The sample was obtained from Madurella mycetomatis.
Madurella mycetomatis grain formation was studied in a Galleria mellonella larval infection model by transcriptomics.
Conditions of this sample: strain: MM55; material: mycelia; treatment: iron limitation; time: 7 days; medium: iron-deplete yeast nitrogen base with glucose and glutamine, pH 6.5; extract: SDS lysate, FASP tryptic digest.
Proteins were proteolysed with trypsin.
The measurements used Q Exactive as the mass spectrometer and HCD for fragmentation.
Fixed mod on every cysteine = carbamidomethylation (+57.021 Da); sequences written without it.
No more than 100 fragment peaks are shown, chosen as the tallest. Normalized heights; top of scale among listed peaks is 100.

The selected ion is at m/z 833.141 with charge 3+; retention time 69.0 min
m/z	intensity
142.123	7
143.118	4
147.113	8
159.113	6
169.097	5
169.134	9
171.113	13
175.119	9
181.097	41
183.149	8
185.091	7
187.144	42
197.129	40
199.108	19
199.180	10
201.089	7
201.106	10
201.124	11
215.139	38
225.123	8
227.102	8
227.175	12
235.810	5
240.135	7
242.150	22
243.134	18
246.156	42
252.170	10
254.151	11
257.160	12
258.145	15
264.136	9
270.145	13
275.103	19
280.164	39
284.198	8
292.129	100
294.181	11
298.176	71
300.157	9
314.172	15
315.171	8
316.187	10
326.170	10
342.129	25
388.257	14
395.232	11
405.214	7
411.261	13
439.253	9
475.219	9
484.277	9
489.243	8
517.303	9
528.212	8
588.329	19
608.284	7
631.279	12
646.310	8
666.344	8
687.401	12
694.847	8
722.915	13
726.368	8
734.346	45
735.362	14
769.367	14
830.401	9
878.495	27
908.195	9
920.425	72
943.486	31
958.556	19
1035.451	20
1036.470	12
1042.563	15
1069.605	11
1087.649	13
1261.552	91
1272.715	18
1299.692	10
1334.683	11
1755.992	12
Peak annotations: 298.176: b(3)-H2O; 187.144: a(2); 197.129: b(2)-H2O; 215.139: b(2); 878.495: y(17)++; 588.329: y(5); 958.556: y(9); 1272.715: y(12); 258.145: y(2)-NH3; 314.172: int. LEA; 388.257: y(3); 411.261: b(4)-H2O; 270.145: int. APT; 722.915: y(14)++; 1755.992: y(17); 257.160: y(2)-H2O; 687.401: y(6); 1069.605: y(10)-NH3; 316.187: b(3); 300.157: int. VAE; 484.277: int. PTLTA; 517.303: y(4); 147.113: y(1); 284.198: int. AIV
Peptide candidates:
1. LTTILEAPTLTAADKSAIVAELQK - 90%
Backbone bonds with an ion: 11 of 23
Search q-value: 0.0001
Residues the ladder does not order: L1-T2, I4-A7, P8-L10, T11-A12, A13-K15, S16-I18, L22-Q23